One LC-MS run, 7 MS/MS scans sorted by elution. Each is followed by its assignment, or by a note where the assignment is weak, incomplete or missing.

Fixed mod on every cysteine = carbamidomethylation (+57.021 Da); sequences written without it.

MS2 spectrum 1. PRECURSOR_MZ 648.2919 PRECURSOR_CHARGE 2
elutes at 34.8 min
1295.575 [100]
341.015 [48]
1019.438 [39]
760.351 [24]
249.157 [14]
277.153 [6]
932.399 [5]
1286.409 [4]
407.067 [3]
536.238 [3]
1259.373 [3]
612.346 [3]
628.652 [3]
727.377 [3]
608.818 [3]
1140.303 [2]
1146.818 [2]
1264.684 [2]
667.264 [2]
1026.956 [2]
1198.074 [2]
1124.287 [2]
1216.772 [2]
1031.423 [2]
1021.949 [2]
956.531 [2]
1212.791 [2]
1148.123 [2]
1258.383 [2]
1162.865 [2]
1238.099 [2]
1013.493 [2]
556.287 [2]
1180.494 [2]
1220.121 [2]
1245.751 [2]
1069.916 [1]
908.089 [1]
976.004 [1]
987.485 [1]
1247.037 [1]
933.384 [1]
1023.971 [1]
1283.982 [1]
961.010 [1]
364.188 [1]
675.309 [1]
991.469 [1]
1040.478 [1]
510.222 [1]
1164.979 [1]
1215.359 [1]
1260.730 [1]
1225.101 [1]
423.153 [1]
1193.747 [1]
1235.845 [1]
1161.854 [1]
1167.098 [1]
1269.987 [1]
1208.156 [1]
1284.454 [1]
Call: IYSGDPSNEGEK
Posterior probability: 90%
Mods: none
Molecular formula: C54H82N14O23
Calculated mass: 1294.5677 Da
Neutral mass: 1294.569 Da
Residues the ladder does not order: I1-Y2, G4-D5, P6-K12
Fragment assignments: b2 = 277.153, b3 = 364.188, int(YSGD) = 423.153, y10 2+ = 510.222, b5 = 536.238, y7 = 760.351, y9 = 932.399, y10 = 1019.438, parent = 1295.575

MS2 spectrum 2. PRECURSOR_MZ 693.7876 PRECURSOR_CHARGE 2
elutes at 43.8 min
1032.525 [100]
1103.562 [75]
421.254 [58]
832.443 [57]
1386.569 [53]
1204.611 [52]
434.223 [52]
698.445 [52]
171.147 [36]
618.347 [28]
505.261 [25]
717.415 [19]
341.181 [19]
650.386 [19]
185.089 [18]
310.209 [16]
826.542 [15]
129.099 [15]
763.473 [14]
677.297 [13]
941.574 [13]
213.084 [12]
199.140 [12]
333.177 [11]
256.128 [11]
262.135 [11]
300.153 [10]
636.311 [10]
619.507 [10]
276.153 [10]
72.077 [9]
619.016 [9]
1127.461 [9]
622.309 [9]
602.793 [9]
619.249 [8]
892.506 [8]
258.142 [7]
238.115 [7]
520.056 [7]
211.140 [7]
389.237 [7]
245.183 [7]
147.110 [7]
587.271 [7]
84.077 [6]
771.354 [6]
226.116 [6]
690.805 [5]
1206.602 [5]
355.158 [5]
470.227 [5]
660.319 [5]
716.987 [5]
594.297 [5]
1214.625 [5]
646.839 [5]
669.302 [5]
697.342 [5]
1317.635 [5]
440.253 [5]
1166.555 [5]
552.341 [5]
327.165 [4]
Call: MQTNENDFEMK
Posterior probability: 90%
Mods: none
Molecular formula: C56H87N15O22S2
Calculated mass: 1385.5592 Da
Neutral mass: 1385.561 Da
Residues the ladder does not order: M1-Q2, T3-N6, D7-M10
Fragment assignments: y1 = 147.110, y10-H2O 2+ = 619.249, y5 = 669.302, y9 = 1127.461, parent = 1386.569

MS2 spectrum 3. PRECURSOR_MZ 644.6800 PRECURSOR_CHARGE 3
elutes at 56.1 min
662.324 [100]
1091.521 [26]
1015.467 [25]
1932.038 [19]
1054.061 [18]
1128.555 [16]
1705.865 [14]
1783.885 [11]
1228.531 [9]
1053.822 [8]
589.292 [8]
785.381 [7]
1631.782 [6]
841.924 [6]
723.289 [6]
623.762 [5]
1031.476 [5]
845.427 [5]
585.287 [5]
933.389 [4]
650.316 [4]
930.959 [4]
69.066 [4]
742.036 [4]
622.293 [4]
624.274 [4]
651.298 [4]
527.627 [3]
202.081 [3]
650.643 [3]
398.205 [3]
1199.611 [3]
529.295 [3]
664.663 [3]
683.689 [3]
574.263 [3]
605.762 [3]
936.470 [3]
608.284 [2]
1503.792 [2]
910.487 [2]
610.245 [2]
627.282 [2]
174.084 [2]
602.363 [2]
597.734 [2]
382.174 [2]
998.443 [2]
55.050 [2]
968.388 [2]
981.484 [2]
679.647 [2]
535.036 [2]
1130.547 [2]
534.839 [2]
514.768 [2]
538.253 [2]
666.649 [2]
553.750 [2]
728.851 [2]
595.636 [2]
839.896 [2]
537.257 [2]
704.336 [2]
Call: LISDGQNHNEINIPVIR
Posterior probability: 60%
Neutral mass: 1931.018 Da
Fragment assignments: y13 = 1503.792, y15 = 1705.865, parent = 1932.038

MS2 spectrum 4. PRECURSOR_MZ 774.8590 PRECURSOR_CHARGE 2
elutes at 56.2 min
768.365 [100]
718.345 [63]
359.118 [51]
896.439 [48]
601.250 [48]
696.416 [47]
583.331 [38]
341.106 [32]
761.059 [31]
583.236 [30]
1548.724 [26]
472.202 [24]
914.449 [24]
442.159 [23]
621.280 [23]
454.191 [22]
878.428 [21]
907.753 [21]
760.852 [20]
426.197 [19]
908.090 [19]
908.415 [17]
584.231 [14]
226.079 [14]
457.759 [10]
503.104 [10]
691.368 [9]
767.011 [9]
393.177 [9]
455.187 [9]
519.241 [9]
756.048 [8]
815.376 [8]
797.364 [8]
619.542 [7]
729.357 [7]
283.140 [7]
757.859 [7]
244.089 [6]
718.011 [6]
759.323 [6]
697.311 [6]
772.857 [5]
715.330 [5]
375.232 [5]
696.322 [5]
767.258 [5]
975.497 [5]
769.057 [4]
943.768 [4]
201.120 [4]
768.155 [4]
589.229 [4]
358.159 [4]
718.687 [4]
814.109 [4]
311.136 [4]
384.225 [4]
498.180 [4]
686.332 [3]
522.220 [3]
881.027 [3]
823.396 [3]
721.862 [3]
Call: ENDLEITVPEDM(+15.99)K
Posterior probability: 65%
Alternatives: ENDLEITVP(+15.99)EDMK, probability 35%
The site of the modification is ambiguous.
Neutral mass: 1547.703 Da
Fragment assignments for the first candidate: b2-H2O = 226.079, b2 = 244.089, b3-H2O = 341.106, int(DLE) = 358.159, b3 = 359.118, b4-H2O = 454.191, b4 = 472.202, b5-H2O = 583.236, b5-NH3 = 584.231, b5 = 601.250, b6-H2O = 696.322, b6-NH3 = 697.311, b7-H2O = 797.364, b7 = 815.376, b8-H2O = 896.439, b8 = 914.449

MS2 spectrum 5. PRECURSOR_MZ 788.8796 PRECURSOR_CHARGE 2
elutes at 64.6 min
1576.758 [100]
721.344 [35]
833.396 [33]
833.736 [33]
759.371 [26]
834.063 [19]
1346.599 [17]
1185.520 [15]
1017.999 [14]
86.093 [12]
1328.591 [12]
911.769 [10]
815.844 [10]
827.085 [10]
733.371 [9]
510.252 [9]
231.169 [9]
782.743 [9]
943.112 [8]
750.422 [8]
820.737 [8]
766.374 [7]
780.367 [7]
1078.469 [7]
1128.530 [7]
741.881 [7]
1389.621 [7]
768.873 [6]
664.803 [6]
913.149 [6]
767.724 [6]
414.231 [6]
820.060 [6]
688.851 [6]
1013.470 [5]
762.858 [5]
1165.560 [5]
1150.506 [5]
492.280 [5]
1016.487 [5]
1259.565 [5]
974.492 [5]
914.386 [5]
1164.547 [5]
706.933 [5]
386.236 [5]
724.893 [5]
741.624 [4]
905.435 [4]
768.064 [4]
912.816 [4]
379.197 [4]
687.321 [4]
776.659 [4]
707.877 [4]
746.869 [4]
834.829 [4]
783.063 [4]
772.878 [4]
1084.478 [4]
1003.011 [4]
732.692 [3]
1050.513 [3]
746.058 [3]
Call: GISGVGQVDAEDMSLV
Posterior probability: 90%
Mods: none
Molecular formula: C65H109N17O26S
Calculated mass: 1575.7450 Da
Neutral mass: 1575.745 Da
Residues the ladder does not order: G1-V5, G6-E11, L15-V16
Fragment assignments: y2 = 231.169, b5 = 414.231, parent-NH3 2+ = 780.367, b11 = 1013.470, b12 = 1128.530, b13 = 1259.565, b14-H2O = 1328.591, b14 = 1346.599, y14-NH3 = 1389.621, parent = 1576.758

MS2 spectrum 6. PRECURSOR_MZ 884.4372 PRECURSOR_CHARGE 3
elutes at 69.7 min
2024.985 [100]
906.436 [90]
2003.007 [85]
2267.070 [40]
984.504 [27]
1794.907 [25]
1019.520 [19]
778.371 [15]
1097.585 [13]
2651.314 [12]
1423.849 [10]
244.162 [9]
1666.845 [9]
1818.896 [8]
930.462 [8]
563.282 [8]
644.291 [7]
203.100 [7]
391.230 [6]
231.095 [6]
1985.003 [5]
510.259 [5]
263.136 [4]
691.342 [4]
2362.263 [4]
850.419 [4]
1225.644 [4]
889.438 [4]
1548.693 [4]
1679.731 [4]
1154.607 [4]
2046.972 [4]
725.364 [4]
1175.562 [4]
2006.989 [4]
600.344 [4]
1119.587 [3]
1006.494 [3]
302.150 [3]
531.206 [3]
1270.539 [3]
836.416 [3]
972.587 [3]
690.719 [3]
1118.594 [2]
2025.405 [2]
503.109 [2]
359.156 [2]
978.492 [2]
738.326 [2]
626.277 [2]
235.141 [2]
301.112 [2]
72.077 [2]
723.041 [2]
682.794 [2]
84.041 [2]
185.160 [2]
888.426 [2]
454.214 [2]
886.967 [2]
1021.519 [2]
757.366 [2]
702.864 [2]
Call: VDECPGHFGHIDLAMPVVQVGFVK
Posterior probability: 60%
Neutral mass: 2650.290 Da
Fragment assignments: b12 2+ = 682.794, y9 = 972.587, y21 2+ = 1154.607, b14 = 1548.693, b15 = 1679.731, parent = 2651.314

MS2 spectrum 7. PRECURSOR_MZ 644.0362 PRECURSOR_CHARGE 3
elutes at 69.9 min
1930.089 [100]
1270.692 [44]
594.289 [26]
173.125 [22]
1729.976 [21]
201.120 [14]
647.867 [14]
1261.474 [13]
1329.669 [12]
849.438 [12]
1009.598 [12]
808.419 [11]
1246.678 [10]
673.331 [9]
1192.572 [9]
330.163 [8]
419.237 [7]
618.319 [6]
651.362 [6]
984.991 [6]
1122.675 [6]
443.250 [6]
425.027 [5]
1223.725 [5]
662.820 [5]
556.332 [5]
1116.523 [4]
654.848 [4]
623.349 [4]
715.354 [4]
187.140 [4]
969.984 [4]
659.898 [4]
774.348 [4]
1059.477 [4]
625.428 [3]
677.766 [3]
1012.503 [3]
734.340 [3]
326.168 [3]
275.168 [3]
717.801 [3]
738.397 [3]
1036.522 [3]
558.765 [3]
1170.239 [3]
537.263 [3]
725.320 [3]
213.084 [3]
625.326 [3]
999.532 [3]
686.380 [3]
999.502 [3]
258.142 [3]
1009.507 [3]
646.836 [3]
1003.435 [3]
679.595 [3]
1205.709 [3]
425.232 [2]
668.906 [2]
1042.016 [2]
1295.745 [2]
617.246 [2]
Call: TVELLKPDIITLGFDQK
Posterior probability: 99%
Mods: none
Molecular formula: C89H148N20O27
Calculated mass: 1929.0823 Da
Neutral mass: 1929.087 Da
Residues the ladder does not order: T1-V2, P7-I9, F14-D15, Q16-K17
Fragment assignments: a2 = 173.125, b2 = 201.120, y2-NH3 = 258.142, y2 = 275.168, int(PDI) = 326.168, b3 = 330.163, b4-H2O = 425.232, b4 = 443.250, y4 = 537.263, b5 = 556.332, y5 = 594.289, b12-H2O 2+ = 659.898, b12 2+ = 668.906, y7 = 808.419, b9 = 1009.598, b10 = 1122.675, b11-H2O = 1205.709, b11 = 1223.725, y11 = 1246.678, y15 = 1729.976, parent = 1930.089

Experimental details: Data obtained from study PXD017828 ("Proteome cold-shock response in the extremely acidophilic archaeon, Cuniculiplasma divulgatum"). The sample was obtained from Cuniculiplasma divulgatum. Conditions of this sample: strain: S5 (JCM 30642T); material: cells; medium: modified DSMZ medium 88. Peptides were generated by digestion with trypsin.